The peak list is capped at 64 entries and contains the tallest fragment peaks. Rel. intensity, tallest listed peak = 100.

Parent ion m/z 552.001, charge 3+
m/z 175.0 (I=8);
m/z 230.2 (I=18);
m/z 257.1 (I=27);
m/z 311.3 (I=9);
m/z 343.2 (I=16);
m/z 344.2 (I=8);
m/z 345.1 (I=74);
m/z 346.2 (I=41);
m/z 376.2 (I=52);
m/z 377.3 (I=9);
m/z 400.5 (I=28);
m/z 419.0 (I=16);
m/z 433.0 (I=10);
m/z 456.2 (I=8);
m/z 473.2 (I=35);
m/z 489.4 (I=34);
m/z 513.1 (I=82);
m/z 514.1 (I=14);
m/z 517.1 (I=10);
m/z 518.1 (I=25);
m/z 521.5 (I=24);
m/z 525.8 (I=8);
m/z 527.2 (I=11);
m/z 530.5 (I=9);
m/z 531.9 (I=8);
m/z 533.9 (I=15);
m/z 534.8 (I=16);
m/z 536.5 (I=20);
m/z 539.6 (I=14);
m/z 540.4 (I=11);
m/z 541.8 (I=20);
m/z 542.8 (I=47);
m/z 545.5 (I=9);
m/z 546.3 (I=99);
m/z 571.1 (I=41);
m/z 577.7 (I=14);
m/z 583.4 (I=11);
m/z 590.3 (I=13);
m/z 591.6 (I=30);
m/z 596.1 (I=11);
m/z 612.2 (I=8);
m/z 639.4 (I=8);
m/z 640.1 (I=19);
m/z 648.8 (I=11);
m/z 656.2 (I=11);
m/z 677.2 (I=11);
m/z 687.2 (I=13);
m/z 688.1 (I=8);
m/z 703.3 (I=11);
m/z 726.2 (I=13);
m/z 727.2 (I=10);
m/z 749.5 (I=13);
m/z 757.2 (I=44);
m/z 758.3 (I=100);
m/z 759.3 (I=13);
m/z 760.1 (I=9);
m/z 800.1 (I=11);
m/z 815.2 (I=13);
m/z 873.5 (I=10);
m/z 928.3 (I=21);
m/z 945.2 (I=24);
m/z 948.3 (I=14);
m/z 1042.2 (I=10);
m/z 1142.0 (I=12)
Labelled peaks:
y1	376.2
y2	513.1
y2++	257.1
y3	612.2
y4	726.2
y9++	656.2
b1	343.2
b2	456.2
b3	527.2
b4	687.2
b6	928.3
b8++	571.1
b9++	640.1
b5++ or y8+++	400.5
precursor-H2O+++	546.3
y1 isotope	377.3
y2 isotope	514.1
ID: [TMT6plex]-LLAC[Carbamidomethyl]LQNVHK[TMT6plex]
Confidence in the match: near certain
Calculated mass: 1652.9802 Da; Share of listed intensity explained: 34%; Backbone bonds with an ion: 8 of 9; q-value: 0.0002; Protein match: Huntingtin (Htt, P42859); Organism: Mus musculus

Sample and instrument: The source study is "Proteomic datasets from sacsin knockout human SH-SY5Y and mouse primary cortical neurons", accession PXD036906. The analysed material came from Mus musculus. The protease used was trypsin. Fragmentation mode: CID. Fragment m/z values are accurate only to about 0.5.